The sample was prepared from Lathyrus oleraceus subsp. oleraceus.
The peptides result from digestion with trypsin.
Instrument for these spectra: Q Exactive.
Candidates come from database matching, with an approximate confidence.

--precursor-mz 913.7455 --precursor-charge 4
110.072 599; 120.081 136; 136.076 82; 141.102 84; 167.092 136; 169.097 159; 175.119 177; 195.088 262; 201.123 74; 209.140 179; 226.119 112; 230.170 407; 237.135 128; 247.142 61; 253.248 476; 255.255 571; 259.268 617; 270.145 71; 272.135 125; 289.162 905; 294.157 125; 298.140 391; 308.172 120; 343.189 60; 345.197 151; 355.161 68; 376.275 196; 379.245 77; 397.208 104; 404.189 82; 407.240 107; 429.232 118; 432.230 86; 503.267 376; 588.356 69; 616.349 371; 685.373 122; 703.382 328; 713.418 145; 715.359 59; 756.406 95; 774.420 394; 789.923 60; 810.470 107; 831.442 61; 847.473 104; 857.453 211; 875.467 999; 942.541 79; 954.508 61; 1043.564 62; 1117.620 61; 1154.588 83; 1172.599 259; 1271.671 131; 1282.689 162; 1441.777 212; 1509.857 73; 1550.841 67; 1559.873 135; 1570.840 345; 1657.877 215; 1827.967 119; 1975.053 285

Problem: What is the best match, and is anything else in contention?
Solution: (tmt)-DSAISATPAEVLGHVFGLSPQEVNELK(tmt)N(deam)NR
P(correct): 98%

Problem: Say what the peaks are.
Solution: 175.12 [y1], 289.16 [y2], 404.19 [y3], 1117.62 [y7], 1570.84 [y11], 1657.88 [y12], 1827.97 [y14], 1975.05 [y15], 345.20 [b1], 432.23 [b2], 503.27 [b3], 616.35 [b4], 703.38 [b5], 774.42 [b6], 875.47 [b7], 1043.56 [b9], 1172.60 [b10], 1271.67 [b11], 1441.78 [b13], 789.92 [b14²⁺], 272.14 [y2-NH3], 685.37 [b5-H2O], 756.41 [b6-H2O], 857.45 [b7-H2O], 954.51 [b8-H2O], 1154.59 [b10-H2O], 588.36 [a4], 847.47 [a7], 141.10 [internal-PA-CO], 167.09 [internal-GH-CO], 169.10 [internal-PA], 195.09 [internal-GH], 201.12 [internal-IS], 209.14 [internal-HV-CO], 226.12 [internal-PQ], 237.14 [internal-HV], 247.14 [internal-VF], 270.15 [internal-ATP], 294.16 [internal-GHV], 298.14 [internal-PAE], 308.17 [internal-LGH], 355.16 [internal-PQE], 397.21 [internal-PAEV], 407.24 [internal-VLGH], 110.07 [immonium H], 120.08 [immonium F], 230.17 [tag ion]